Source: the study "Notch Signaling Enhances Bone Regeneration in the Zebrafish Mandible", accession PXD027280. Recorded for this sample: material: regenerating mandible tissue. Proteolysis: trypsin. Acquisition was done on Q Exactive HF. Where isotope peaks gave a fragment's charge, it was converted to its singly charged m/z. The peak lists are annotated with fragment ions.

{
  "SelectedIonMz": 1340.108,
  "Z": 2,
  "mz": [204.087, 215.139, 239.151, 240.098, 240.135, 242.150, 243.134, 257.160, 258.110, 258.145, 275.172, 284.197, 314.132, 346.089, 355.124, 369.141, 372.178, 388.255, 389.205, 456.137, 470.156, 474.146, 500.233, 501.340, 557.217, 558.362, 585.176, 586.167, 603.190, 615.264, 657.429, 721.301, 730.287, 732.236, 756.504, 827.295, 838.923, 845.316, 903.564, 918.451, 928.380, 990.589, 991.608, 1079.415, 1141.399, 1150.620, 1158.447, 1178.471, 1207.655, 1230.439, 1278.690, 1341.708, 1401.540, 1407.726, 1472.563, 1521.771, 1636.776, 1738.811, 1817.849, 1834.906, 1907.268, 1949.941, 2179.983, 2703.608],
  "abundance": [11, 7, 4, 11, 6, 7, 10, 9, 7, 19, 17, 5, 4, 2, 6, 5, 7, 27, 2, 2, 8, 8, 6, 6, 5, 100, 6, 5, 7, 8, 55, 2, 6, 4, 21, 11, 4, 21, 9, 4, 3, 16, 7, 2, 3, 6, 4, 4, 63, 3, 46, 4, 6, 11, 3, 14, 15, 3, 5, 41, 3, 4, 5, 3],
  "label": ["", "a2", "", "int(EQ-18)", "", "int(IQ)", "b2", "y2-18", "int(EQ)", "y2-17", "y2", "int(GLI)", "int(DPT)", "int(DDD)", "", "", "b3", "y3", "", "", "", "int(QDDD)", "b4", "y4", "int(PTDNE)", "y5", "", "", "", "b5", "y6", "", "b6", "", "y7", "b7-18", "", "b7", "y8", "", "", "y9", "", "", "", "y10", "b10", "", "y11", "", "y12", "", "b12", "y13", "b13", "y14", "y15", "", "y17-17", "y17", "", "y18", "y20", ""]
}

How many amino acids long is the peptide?
It has 24 residues.

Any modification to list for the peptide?
Yes, it bears carbamidomethylation on C15.

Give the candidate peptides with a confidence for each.
1. LEEQDDDPTDNEAGC(cam)SFVVGLIQK 99%

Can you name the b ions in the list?
b2, b3, b4, b5, b6, b7, b10, b12 and b13.

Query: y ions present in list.
y2, y3, y4, y5, y6, y7, y8, y9, y10, y11, y12, y13, y14, y15, y17, y18 and y20.

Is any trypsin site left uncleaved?
None present.

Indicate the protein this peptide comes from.
Calpain 2, (M/II) large subunit, like isoform X1 (capn2l, A0AC58II07), residues 391 to 414.